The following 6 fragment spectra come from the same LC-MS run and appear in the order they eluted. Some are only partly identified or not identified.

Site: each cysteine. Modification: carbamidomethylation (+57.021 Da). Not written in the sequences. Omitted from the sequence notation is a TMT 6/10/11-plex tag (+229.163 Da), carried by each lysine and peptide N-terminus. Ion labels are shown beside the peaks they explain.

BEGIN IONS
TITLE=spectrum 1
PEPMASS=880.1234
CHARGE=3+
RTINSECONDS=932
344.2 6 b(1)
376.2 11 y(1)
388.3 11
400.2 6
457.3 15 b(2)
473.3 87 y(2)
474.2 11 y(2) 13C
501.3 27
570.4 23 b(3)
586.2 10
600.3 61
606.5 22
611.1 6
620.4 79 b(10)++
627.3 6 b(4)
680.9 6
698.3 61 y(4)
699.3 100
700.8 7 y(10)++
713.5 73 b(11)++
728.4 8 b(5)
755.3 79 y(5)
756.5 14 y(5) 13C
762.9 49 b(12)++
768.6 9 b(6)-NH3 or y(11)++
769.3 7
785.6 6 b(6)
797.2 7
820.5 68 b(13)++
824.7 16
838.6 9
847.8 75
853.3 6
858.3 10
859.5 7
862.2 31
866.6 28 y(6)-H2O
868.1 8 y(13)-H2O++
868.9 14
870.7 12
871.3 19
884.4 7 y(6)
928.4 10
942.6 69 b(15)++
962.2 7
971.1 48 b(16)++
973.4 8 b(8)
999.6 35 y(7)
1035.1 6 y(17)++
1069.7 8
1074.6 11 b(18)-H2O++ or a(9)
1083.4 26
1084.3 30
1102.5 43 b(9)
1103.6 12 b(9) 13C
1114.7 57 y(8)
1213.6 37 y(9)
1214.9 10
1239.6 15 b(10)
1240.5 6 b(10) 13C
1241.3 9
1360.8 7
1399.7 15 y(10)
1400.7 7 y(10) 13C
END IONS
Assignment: NLIGTGTSEHWVDDEGPQPK
Assignment confidence: 0.99
Monoisotopic mass: 2637.3440 Da | Intensity explained: 64% | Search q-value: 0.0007 | Termini: one end was not made by the enzyme

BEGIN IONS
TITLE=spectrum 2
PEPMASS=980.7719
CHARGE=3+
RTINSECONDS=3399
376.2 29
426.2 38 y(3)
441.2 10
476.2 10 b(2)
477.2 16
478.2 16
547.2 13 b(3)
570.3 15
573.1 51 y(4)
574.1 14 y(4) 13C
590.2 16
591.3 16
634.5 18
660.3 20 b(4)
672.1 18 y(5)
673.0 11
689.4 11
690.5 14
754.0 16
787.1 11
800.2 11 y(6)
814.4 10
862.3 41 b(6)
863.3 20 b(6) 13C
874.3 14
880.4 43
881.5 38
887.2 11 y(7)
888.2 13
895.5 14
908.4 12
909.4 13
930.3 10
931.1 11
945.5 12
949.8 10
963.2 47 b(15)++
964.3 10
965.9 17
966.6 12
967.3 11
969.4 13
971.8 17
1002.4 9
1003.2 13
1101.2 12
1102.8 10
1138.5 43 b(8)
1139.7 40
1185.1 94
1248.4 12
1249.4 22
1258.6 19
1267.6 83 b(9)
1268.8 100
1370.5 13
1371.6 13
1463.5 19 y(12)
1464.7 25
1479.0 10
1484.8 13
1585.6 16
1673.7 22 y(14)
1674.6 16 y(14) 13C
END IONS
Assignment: FVAISDLYEPIDDGCESQVFCSC
Assignment confidence: 0.99
Monoisotopic mass: 2939.2866 Da | Intensity explained: 35% | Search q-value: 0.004 | Termini: one end was not made by the enzyme

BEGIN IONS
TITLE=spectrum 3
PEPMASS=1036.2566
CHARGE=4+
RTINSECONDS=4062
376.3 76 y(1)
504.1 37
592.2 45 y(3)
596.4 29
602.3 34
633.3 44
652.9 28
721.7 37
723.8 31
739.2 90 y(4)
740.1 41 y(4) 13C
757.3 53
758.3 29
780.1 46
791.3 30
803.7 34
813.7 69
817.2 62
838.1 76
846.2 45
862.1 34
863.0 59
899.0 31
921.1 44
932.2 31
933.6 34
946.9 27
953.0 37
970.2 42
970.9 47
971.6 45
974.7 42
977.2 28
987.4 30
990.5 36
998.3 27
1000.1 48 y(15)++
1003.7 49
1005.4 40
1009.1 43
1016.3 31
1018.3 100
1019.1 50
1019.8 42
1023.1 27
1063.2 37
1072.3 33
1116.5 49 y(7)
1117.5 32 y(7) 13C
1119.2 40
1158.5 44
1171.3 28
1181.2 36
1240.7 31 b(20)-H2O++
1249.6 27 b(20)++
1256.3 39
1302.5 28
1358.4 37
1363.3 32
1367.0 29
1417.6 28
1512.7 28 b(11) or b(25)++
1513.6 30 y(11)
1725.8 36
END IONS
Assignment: DFYDEEINEGALVNTSDLNEELGQVDYVFTDK picked at isotope +2
Assignment confidence: 0.85
Alternatives: something unlisted (0.15)
Monoisotopic mass: 4138.9788 Da | Intensity explained: 19%

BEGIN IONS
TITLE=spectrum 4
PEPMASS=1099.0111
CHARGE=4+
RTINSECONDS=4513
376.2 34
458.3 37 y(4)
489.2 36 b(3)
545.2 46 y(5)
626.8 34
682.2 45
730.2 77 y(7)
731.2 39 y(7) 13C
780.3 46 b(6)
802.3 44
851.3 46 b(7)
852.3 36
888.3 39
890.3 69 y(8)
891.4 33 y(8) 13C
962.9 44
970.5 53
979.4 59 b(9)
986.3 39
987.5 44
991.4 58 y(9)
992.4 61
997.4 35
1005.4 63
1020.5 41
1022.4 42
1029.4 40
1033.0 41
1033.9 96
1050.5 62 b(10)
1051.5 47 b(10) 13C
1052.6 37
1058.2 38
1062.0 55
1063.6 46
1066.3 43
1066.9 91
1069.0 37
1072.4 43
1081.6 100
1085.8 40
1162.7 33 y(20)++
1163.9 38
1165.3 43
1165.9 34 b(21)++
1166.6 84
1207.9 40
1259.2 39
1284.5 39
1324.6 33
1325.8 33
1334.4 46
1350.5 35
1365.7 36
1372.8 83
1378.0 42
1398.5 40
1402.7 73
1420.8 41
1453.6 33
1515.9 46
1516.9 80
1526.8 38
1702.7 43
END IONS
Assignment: STASGFAGAADSAETEQEENFWSQALEDLETCGQSGILR picked at isotope +1
Assignment confidence: 0.80
Alternatives: STASGFAGAADSAETEQEEN(+0.98)FWSQALEDLETCGQSGILR (0.05); something unlisted (0.15)
A deamidated peptide is hard to tell from a heavier isotope of the unmodified one.

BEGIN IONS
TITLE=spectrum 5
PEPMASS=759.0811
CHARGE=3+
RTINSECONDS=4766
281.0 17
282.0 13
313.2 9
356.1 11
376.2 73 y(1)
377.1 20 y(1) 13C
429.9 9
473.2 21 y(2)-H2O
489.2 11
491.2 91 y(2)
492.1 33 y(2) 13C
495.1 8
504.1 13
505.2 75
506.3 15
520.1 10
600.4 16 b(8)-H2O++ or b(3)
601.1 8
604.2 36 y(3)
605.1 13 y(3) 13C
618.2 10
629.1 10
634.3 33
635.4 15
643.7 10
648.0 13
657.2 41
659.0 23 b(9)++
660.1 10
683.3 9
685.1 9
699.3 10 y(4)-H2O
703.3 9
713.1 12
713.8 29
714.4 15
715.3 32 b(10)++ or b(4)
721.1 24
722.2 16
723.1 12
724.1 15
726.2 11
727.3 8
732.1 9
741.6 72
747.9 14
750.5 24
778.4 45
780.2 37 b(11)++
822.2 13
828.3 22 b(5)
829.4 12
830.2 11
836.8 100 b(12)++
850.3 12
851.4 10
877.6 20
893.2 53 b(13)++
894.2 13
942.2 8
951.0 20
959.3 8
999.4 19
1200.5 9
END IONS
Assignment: ELQDICNDVLELLDK
Assignment confidence: 0.99
Monoisotopic mass: 2274.2183 Da | Intensity explained: 41% | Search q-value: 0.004 | Termini: one end was not made by the enzyme

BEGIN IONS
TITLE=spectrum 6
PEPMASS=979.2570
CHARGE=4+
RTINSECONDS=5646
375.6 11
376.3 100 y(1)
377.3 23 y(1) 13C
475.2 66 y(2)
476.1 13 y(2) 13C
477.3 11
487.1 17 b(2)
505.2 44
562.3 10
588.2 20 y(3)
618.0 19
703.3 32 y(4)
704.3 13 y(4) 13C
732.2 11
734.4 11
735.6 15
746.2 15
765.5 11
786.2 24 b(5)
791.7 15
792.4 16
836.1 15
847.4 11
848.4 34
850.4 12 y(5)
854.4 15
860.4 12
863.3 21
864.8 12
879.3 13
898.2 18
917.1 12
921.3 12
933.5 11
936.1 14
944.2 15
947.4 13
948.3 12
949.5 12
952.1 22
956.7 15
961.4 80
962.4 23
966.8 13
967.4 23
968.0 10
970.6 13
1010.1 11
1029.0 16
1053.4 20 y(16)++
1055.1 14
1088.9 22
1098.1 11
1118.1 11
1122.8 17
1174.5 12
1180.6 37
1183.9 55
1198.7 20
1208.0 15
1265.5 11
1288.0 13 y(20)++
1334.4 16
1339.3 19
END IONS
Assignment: EQPSDPQAEQELINSIEQVYFSVDSFDIVK picked at isotope +1
Assignment confidence: 0.45
Alternatives: EQPSDPQAEQELINSIEQ(+0.98)VYFSVDSFDIVK (0.15); LFDLRADQELLMYSHDNIICGITSVAFSRSGR (0.15); something unlisted (0.25)

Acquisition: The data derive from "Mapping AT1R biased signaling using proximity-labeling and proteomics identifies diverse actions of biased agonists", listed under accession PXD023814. The sample was prepared from Homo sapiens. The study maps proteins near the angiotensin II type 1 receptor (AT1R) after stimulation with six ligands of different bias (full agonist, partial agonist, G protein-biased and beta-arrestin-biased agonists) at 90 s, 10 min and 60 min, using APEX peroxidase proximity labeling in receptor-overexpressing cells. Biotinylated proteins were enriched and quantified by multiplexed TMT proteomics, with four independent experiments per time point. Doxycycline-induced AT1R-APEX cells, biotin-phenol/H2O2 labeling, TCA precipitation, streptavidin enrichment, LysC/trypsin on-bead digestion, SL-TMT labeling and pooling, Sep-Pak C18; Orbitrap Fusion / Fusion Lumos LC-MS/MS. The digestion used trypsin. Fragmentation = CID. The fragment scans are low resolution (about ±0.5 m/z).